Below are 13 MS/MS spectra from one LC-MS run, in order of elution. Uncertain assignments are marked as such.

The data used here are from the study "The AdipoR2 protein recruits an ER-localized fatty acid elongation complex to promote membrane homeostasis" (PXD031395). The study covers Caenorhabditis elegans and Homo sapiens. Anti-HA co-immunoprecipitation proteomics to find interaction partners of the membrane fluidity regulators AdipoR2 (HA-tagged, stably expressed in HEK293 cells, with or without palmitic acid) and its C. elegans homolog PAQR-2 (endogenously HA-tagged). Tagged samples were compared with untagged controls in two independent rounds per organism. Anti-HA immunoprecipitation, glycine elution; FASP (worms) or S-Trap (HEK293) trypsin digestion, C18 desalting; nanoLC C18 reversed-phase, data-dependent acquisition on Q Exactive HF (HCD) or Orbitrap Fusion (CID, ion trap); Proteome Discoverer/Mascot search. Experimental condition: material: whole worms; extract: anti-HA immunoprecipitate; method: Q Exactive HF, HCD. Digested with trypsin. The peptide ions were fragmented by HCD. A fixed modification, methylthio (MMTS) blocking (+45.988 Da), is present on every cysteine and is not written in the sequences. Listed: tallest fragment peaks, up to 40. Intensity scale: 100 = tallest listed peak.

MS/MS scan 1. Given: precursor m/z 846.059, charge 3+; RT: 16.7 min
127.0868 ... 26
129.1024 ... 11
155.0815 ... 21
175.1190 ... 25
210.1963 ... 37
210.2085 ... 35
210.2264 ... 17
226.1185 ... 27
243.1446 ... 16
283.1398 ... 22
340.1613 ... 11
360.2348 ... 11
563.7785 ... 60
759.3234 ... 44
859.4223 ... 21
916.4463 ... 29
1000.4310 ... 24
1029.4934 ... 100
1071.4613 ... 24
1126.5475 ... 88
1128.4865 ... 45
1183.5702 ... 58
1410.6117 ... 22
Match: GESGNKGEPGSAGPQGPP[Oxidation]GPSGEEGKR (prob. 40%)
Peaks accounted for: 127.0868 (int(PG-CO)); 155.0815 (int(PG)); 175.1190 (y1); 226.1185 (int(PQ)); 243.1446 (int(NK)); 283.1398 (int(GPQ)); 340.1613 (int(GPQG)); 360.2348 (y3); 563.7785 (y11++); 759.3234 (b8); 859.4223 (y8); 916.4463 (y9); 1000.4310 (b11); 1029.4934 (y10); 1071.4613 (b12); 1126.5475 (y11); 1128.4865 (b13); 1183.5702 (y12); 1410.6117 (b16)

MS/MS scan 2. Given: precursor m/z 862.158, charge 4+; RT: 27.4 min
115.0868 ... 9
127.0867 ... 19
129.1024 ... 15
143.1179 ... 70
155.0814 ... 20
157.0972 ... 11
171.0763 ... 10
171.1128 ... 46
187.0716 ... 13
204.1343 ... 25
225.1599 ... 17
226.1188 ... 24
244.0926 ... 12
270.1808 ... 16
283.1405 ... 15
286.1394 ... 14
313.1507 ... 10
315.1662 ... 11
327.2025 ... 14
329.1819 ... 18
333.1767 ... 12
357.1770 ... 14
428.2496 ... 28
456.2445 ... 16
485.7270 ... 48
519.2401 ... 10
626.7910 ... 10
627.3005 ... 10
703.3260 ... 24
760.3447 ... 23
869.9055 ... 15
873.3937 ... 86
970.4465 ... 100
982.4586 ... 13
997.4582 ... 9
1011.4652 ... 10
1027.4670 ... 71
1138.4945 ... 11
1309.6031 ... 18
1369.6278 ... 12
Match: GLVGEPGPAGSKGESGNKGEP[Oxidation]GSAGPQGPP[Oxidation]GPSGEEGK (prob. 15%) or GLVGEP[Oxidation]GPAGSKGESGNKGEPGSAGPQGPP[Oxidation]GPSGEEGK (prob. 15%)
Too few site-determining ions to place the modification firmly.
Peaks accounted for for the first candidate: 127.0867 (int(PG-CO)); 129.1024 (y1-H2O); 143.1179 (a2); 155.0814 (int(PG)); 157.0972 (int(VG)); 171.0763 (int(P[Oxidation]G)); 171.1128 (b2); 187.0716 (int(GE)); 204.1343 (y2); 226.1188 (int(PQ)); 270.1808 (b3); 283.1405 (int(GPQ)); 286.1394 (int(VGE)); 313.1507 (int(PAGS)); 315.1662 (y3-H2O); 327.2025 (b4); 333.1767 (y3); 428.2496 (a5); 456.2445 (b5); 485.7270 (y10++); 519.2401 (y5); 626.7910 (y13++); 703.3260 (y7); 760.3447 (y8); 873.3937 (y9); 970.4465 (y10); 997.4582 (y33+++); 1027.4670 (y11); 1138.4945 (y12-NH3); 1309.6031 (y14)

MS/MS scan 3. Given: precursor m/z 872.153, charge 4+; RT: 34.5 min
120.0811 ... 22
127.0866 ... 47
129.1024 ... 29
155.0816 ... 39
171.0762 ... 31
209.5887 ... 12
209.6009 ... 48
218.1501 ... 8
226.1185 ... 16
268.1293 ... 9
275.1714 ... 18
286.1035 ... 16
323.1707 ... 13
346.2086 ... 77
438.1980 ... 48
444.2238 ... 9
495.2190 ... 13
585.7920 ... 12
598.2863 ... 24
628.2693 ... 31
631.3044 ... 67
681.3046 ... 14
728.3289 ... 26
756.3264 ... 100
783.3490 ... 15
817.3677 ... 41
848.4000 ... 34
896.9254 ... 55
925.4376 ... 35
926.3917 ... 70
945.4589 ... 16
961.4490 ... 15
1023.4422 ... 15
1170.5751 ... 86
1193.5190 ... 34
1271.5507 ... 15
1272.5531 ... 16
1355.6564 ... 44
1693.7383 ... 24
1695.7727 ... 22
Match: GAP[Oxidation]GDRGEP[Oxidation]GPP[Oxidation]GPAGFAGPPGADGQPGAKGEP[Oxidation]GDAGAK (prob. 30%)
Peaks accounted for: 120.0811 (imm(F)); 127.0866 (int(GP-CO)); 129.1024 (y1-H2O); 155.0816 (int(GP)); 171.0762 (int(P[Oxidation]G)); 218.1501 (y2); 226.1185 (int(QP)); 268.1293 (int(P[Oxidation]GP)); 275.1714 (y3); 286.1035 (int(P[Oxidation]GD)); 323.1707 (int(AGPP)); 346.2086 (y4); 438.1980 (int(P[Oxidation]GPP[Oxidation]G)); 444.2238 (int(PAGFA)); 495.2190 (int(PPGADG)); 585.7920 (y13++); 598.2863 (y20+++); 628.2693 (int(P[Oxidation]GDRGE)); 631.3044 (y7); 681.3046 (b15++); 728.3289 (a8); 756.3264 (b8); 783.3490 (b17++); 817.3677 (y9); 848.4000 (y19++); 896.9254 (y20++); 925.4376 (y21++); 926.3917 (b10); 945.4589 (y10); 1023.4422 (b11); 1170.5751 (y13); 1193.5190 (b13); 1272.5531 (b14-H2O); 1355.6564 (y15); 1693.7383 (b19)

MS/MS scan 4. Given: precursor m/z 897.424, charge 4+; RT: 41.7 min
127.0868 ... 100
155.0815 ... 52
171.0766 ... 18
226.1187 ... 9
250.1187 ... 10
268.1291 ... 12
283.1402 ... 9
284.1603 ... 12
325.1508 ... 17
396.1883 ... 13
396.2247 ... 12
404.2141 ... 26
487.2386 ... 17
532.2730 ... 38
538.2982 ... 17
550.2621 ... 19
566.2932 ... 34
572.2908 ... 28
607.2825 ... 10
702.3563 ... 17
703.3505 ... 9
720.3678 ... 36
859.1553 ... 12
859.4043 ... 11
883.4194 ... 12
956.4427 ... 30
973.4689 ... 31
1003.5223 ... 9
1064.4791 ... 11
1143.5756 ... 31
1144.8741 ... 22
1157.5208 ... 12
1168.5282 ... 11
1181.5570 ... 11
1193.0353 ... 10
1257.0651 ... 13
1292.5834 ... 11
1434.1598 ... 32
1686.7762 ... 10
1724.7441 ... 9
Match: GPP[Oxidation]GPQGLP[Oxidation]GLAGTAGEP[Oxidation]GRDGNPGSDGLP[Oxidation]GRDGSP[Oxidation]GGK (prob. 10%) or GPP[Oxidation]GPQGLP[Oxidation]GLAGTAGEP[Oxidation]GRDGNP[Oxidation]GSDGLP[Oxidation]GRDGSPGGK (prob. 10%) or GPP[Oxidation]GPQGLP[Oxidation]GLAGTAGEP[Oxidation]GRDGNP[Oxidation]GSDGLPGRDGSP[Oxidation]GGK (prob. 10%) or GPP[Oxidation]GPQGLP[Oxidation]GLAGTAGEPGRDGNP[Oxidation]GSDGLP[Oxidation]GRDGSP[Oxidation]GGK (prob. 10%)
Too few site-determining ions to place the modification firmly.
Peaks accounted for for the first candidate: 127.0868 (a2); 155.0815 (b2); 171.0766 (int(P[Oxidation]G)); 226.1187 (int(PQ)); 250.1187 (b3-H2O); 268.1291 (b3); 283.1402 (int(GPQ)); 284.1603 (int(GLP[Oxidation])); 325.1508 (b4); 396.1883 (int(P[Oxidation]GPQ)); 396.2247 (int(PQGL)); 550.2621 (b6); 566.2932 (int(P[Oxidation]GPQGL)); 607.2825 (b7); 702.3563 (b8-H2O); 720.3678 (b8); 956.4427 (y31+++); 1003.5223 (b11); 1144.8741 (y37+++); 1257.0651 (y27++); 1292.5834 (y28++); 1434.1598 (y31++)

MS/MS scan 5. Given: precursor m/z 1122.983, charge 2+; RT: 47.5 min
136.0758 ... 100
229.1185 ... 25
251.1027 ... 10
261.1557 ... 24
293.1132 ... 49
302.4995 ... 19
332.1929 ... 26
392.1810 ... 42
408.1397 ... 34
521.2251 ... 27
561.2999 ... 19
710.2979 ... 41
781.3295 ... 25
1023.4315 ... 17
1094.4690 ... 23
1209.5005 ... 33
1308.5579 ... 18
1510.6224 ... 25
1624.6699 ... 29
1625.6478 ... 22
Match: LDYEVNSDVDANQACTQANK picked at isotope +1 (prob. 99%)
Intensity explained: 92%; Bonds covered: 14 of 19; Order not fixed by the main ion series: L1-D2, S7-D8, N12-Q13, T16-Q17, N19-K20
Peaks accounted for: 136.0758 (imm(Y)); 229.1185 (b2); 261.1557 (y2); 293.1132 (int(YE)); 332.1929 (y3); 392.1810 (b3); 408.1397 (int(DYE)); 521.2251 (b4); 561.2999 (y5); 710.2979 (y6); 781.3295 (y7); 1023.4315 (y9); 1094.4690 (y10); 1209.5005 (y11); 1308.5579 (y12); 1510.6224 (y14); 1624.6699 (y15)

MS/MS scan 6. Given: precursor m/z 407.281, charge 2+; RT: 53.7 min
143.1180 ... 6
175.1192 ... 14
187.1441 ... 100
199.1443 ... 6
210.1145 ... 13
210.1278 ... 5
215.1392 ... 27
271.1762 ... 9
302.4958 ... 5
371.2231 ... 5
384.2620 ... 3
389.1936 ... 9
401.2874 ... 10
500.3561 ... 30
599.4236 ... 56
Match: TLVVIIR (prob. 98%)
Intensity explained: 85%; Bonds covered: 4 of 6; Order not fixed by the main ion series: T1-L2
Peaks accounted for: 175.1192 (y1); 187.1441 (a2); 199.1443 (int(VV)); 215.1392 (b2); 271.1762 (y2-NH3); 384.2620 (y3-NH3); 401.2874 (y3); 500.3561 (y4); 599.4236 (y5)

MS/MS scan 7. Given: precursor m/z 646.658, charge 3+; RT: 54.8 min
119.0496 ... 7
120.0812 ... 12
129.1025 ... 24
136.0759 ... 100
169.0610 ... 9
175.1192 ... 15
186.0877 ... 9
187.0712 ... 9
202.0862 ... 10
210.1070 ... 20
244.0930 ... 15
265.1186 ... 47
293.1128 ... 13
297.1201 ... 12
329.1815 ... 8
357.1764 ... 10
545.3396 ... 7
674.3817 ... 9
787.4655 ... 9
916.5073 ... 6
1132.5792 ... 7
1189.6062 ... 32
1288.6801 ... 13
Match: YEGEGLVGSEELEELKR picked at isotope +1 (prob. 99%)
Intensity explained: 77%; Bonds covered: 9 of 16; Order not fixed by the main ion series: Y1-E2, G3-L6, S9-E10, E14-K16
Peaks accounted for: 136.0759 (imm(Y)); 169.0610 (int(EG-H2O)); 175.1192 (y1); 187.0712 (int(EG)); 244.0930 (int(GEG)); 265.1186 (a2); 293.1128 (b2); 329.1815 (y5-NH3++); 357.1764 (int(GEGL)); 545.3396 (y4); 674.3817 (y5); 787.4655 (y6); 916.5073 (y7); 1132.5792 (y9); 1189.6062 (y10); 1288.6801 (y11)

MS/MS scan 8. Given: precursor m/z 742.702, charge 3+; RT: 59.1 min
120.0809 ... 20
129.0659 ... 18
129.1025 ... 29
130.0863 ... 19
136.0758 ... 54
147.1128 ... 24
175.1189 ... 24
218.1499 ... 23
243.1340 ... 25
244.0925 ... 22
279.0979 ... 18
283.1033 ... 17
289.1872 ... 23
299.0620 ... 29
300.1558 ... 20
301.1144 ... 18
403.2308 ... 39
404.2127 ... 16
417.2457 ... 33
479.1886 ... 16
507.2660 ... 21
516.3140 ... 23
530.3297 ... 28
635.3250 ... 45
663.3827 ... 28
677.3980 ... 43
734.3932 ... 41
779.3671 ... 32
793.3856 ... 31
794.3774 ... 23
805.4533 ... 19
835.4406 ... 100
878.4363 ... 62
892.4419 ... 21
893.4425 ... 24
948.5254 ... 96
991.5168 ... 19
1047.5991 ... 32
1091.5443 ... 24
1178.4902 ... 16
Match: YDGKDLENNEVITVQNAFR picked at isotope +1 (prob. 90%)
Intensity explained: 39%; Bonds covered: 8 of 18; Order not fixed by the main ion series: Y1-D2, G3-E10, N16-F18
Peaks accounted for: 120.0809 (imm(F)); 136.0758 (imm(Y)); 175.1189 (y1); 279.0979 (b2); 507.2660 (y4); 635.3250 (y5); 734.3932 (y6); 835.4406 (y7); 948.5254 (y8); 1047.5991 (y9); 1178.4902 (b10)

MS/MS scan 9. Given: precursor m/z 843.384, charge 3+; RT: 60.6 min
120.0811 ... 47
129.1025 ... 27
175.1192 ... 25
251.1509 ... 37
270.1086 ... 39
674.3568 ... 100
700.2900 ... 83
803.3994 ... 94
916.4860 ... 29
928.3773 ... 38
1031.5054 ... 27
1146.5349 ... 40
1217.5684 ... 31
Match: LHCTAQPMPDGLADDIEGGTVNAR picked at isotope +1 (prob. 90%)
Intensity explained: 88%; Bonds covered: 10 of 23; Order not fixed by the main ion series: L1-H2, C3-Q6, P7-M8, P9-L12, G18-A23
Peaks accounted for: 175.1192 (y1); 251.1509 (b2); 270.1086 (int(PDG)); 674.3568 (y7); 700.2900 (b6); 803.3994 (y8); 916.4860 (y9); 928.3773 (b8); 1031.5054 (y10); 1146.5349 (y11); 1217.5684 (y12)

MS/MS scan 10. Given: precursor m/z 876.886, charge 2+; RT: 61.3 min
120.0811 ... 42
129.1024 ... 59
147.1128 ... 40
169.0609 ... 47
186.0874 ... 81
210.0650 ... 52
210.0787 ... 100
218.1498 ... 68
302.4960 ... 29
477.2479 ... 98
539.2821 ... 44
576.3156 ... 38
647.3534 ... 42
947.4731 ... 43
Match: GQNCEQVNWAVGAMAK picked at isotope +1 (prob. 90%)
Intensity explained: 66%; Bonds covered: 7 of 15; Order not fixed by the main ion series: G1-Q2, N3-V7, N8-W9, G12-M14
Peaks accounted for: 129.1024 (y1-H2O); 147.1128 (y1); 169.0609 (b2-NH3); 186.0874 (b2); 218.1498 (y2); 477.2479 (y5); 576.3156 (y6); 647.3534 (y7); 947.4731 (y9)

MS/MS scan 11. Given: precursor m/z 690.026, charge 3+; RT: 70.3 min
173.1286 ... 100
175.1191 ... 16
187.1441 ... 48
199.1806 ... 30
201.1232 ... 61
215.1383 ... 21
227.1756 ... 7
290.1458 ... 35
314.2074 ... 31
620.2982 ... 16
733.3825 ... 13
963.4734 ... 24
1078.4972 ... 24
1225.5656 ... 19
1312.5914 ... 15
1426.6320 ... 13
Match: SIIITINSFDTELSKDDR picked at isotope +1 (prob. 99%)
Intensity explained: 100%; Bonds covered: 11 of 17; Order not fixed by the main ion series: S1-I2, I4-I6, T11-E12, S14-D16
Peaks accounted for: 173.1286 (a2); 175.1191 (y1); 187.1441 (int(IT-CO)); 199.1806 (int(II-CO)); 201.1232 (b2); 215.1383 (int(IT)); 227.1756 (int(II)); 290.1458 (y2); 314.2074 (b3); 620.2982 (y5); 733.3825 (y6); 963.4734 (y8); 1078.4972 (y9); 1225.5656 (y10); 1312.5914 (y11); 1426.6320 (y12)

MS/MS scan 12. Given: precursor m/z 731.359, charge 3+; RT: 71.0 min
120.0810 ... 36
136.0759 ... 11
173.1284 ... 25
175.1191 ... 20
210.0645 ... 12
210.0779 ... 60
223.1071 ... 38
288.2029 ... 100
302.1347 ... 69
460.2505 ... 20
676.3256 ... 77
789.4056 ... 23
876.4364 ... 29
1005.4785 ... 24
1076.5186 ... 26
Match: SDVITVEGPAFAESISEGDIR (prob. 90%)
Intensity explained: 74%; Bonds covered: 9 of 20; Order not fixed by the main ion series: S1-V3, I4-F11, S16-E17, G18-D19
Peaks accounted for: 120.0810 (imm(F)); 175.1191 (y1); 288.2029 (y2); 302.1347 (b3); 460.2505 (y4); 676.3256 (y6); 789.4056 (y7); 876.4364 (y8); 1005.4785 (y9); 1076.5186 (y10)

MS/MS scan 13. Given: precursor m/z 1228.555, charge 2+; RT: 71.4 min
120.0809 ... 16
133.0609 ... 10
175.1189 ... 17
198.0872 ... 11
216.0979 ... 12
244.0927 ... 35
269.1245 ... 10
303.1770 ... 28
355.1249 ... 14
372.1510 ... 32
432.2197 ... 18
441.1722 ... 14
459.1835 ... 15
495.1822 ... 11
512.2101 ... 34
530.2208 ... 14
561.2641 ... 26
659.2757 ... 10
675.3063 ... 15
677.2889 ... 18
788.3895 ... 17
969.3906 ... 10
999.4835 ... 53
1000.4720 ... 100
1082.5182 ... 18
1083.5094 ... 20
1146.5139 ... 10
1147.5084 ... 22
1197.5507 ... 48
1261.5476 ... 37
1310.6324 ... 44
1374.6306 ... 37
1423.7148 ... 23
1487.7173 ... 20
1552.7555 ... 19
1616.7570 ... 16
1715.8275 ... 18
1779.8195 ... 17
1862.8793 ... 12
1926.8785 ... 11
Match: DQQSAFYEILNM[Oxidation]PN[Deamidated]LNEEQR (prob. 75%) or DQQSAFYEILN[Deamidated]M[Oxidation]PNLNEEQR (prob. 25%)
Too few site-determining ions to place the modification firmly.
Peaks accounted for for the first candidate: 120.0809 (imm(F)); 175.1189 (y1); 216.0979 (a2); 244.0927 (b2); 303.1770 (y2); 355.1249 (b3-NH3); 372.1510 (b3); 432.2197 (y3); 441.1722 (b4-H2O); 459.1835 (b4); 512.2101 (b5-H2O); 530.2208 (b5); 561.2641 (y4); 659.2757 (b6-H2O); 675.3063 (y5); 677.2889 (b6); 788.3895 (y6); 969.3906 (b8); 1000.4720 (y8); 1083.5094 (y9-CH4SO); 1147.5084 (y9); 1197.5507 (y10-CH4SO); 1261.5476 (y10); 1310.6324 (y11-CH4SO); 1374.6306 (y11); 1423.7148 (y12-CH4SO); 1487.7173 (y12); 1552.7555 (y13-CH4SO); 1616.7570 (y13); 1715.8275 (y14-CH4SO); 1779.8195 (y14); 1926.8785 (y15)